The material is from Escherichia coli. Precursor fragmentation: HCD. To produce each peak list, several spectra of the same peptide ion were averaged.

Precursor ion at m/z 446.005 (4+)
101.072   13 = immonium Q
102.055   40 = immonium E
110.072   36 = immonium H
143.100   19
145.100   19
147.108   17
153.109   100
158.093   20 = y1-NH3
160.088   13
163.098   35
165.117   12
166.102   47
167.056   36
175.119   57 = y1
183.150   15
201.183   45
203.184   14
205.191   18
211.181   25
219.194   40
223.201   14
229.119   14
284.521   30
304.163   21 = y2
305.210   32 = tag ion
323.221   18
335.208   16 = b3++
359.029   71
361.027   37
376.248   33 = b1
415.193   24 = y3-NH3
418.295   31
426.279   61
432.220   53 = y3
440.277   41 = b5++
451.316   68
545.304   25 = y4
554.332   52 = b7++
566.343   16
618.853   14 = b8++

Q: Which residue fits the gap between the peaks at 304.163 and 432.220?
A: Difference 128.057, in line with glutamine (Q) (residue mass 128.059).

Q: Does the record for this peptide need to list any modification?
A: Yes, it is modified: an iTRAQ 8-plex tag on the N-terminus.

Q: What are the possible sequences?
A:
* [iTRAQ8plex]-AHRPIIDELQER (0.99)

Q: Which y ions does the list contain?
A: y1, y2, y3 and y4.

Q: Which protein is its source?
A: Biosynthetic arginine decarboxylase (speA, P21170), residues 469 to 480.

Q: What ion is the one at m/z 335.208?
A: The peak at m/z 335.208 belongs to b3++, i.e. the first 3 residues (AHR), charge 2+.

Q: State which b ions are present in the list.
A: b1, b3, b5, b7 and b8.